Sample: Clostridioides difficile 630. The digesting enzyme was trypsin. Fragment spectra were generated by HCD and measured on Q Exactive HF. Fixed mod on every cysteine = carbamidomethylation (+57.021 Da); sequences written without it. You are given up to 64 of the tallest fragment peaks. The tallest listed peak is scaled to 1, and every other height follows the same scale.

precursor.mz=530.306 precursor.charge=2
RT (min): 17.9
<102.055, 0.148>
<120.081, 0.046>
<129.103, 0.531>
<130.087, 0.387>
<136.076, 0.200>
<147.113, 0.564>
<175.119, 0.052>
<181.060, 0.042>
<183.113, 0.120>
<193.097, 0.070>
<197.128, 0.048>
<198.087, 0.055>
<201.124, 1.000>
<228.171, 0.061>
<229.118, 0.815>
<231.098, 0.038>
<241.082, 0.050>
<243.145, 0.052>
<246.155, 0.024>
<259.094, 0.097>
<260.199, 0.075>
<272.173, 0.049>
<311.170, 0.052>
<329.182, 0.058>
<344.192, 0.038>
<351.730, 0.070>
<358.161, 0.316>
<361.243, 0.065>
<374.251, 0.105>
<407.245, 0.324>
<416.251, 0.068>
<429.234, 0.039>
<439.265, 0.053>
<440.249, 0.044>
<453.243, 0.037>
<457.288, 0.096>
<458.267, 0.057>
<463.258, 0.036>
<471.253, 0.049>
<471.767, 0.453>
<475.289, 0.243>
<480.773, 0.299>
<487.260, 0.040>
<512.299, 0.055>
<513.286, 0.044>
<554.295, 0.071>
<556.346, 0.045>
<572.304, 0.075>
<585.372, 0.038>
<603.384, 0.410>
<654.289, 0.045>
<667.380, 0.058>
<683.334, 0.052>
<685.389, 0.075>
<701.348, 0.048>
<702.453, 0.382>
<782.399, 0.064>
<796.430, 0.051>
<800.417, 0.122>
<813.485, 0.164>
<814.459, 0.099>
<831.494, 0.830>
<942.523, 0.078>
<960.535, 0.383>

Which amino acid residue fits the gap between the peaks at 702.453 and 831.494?
Difference 129.041, in line with glutamate (E) (residue mass 129.043).

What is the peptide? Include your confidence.
VEEVKNTIK
Conf.: 99%

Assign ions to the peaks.
102.055 imm E, 129.103 y1-H2O, 130.087 y1-NH3, 147.113 y1, 201.124 a2, 228.171 int VK, 229.118 b2, 231.098 int EE-CO, 241.082 int EE-H2O, 243.145 int KN, 259.094 int EE, 260.199 y2, 311.170 int NTI-H2O, 329.182 int NTI, 344.192 int KNT, 351.730 y6^2+, 358.161 b3, 361.243 y3, 407.245 y7-H2O^2+, 416.251 y7^2+, 471.767 y8-H2O^2+, 475.289 y4, 480.773 y8^2+, 585.372 y5-H2O, 603.384 y5, 702.453 y6, 782.399 b7-H2O, 800.417 b7, 813.485 y7-H2O, 831.494 y7, 942.523 y8-H2O, 960.535 y8

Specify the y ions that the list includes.
y1, y2, y3, y4, y5, y6, y7 and y8.